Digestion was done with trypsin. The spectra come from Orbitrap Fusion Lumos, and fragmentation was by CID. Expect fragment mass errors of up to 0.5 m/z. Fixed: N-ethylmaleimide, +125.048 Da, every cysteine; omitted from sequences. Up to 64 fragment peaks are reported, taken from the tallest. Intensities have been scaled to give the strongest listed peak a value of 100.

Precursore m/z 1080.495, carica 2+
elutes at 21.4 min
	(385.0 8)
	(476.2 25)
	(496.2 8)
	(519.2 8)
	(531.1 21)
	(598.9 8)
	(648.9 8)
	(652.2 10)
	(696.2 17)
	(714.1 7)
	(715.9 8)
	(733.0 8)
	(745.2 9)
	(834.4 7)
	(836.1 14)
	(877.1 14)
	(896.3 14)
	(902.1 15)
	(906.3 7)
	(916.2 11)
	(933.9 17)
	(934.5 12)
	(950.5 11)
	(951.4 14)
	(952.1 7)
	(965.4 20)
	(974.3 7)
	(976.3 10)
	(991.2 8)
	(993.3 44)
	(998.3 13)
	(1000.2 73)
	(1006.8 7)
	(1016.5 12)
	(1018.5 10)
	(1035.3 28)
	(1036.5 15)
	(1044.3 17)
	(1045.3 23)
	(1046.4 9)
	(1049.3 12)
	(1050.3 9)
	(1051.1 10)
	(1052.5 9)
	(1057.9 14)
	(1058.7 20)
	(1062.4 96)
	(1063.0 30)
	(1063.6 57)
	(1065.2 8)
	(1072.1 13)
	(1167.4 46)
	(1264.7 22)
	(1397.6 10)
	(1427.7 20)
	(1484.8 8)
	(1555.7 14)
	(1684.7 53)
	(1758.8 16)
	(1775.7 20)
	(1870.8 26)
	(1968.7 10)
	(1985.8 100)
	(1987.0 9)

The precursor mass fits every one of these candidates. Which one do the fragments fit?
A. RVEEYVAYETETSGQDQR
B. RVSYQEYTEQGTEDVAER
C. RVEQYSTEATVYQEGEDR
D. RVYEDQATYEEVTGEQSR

Candidate C, RVEQYSTEATVYQEGEDR. Matched b and y ions stand at 4 for A, 3 for B, 17 for C and 4 for D.

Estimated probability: 0.99
Ion assignments: {"1985.8": "b17", "1684.7": "b14", "1167.4": "y10", "993.3": "b8", "1870.8": "b16", "476.2": "y4", "1264.7": "b11", "1775.7": "y15", "1427.7": "b12", "965.4": "a8", "1758.8": "y15-NH3", "1555.7": "b13", "896.3": "y7", "976.3": "b8-NH3", "1968.7": "b17-NH3", "1397.6": "y12", "1987.0": "b17 M+1", "496.2": "b4-NH3", "648.9": "y11^2+", "385.0": "b3", "1484.8": "y13"}